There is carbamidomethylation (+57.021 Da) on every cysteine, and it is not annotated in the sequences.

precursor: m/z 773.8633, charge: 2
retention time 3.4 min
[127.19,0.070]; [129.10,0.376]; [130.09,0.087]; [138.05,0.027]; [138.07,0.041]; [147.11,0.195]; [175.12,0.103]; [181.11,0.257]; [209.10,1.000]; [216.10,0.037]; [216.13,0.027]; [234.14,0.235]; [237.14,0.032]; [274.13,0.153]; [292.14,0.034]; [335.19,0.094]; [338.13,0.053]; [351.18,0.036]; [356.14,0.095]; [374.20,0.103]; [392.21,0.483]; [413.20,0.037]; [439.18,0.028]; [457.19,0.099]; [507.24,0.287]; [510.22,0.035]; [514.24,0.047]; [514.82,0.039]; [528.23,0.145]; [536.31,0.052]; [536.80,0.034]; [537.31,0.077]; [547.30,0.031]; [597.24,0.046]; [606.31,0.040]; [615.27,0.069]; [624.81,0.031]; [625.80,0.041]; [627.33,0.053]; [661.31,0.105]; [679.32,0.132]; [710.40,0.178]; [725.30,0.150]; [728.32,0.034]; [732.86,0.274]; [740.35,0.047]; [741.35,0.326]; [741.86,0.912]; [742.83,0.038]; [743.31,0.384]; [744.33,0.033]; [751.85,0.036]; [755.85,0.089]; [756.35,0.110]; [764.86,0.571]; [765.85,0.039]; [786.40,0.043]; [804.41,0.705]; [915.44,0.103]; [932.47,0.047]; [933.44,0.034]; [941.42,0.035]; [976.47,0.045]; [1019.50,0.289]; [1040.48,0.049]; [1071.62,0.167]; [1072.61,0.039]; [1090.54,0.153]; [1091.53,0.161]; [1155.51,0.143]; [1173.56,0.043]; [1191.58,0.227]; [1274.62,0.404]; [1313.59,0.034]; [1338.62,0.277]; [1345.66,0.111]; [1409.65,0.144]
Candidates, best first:
  HAM(+15.99)TASQPTVDGTSK, probability 0.99
Elemental formula: C62H103N19O25S
Theoretical neutral mass: 1545.7093 Da
Error: +1.8 ppm
Intensity explained: 77%
Backbone bonds with an ion: 13 of 14
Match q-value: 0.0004
Termini: one end was not made by the enzyme
Fragment assignments: y1-H2O 129.10; y1-NH3 130.09; y1 147.11; a2 181.11; b2 209.10; int. SQ 216.10; y2-H2O 216.13; y2 234.14; b3-CH4SO 292.14; y3 335.19; b3-H2O 338.13; b3 356.14; y4-H2O 374.20; y4 392.21; int. PTVD 413.20; b4-H2O 439.18; b4 457.19; y5 507.24; b5-H2O 510.22; b5 528.23; b6-H2O 597.24; y6 606.31; y13-NH3++ 661.31; b7-CH4SO 679.32; b7-H2O 725.30; parent-CH4SO++ 741.86; b7 743.31; parent-H2O++ 764.86; y8-H2O 786.40; y8 804.41; y9-NH3 915.44; y9 932.47; b9 941.42; y10 1019.50; b10 1040.48; y11 1090.54; b11 1155.51; y12 1191.58; y13-CH4SO 1274.62; b13 1313.59; y13 1338.62; y14-CH4SO 1345.66; y14 1409.65

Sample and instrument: Proteins were cut into peptides with trypsin. The method of fragmentation was HCD.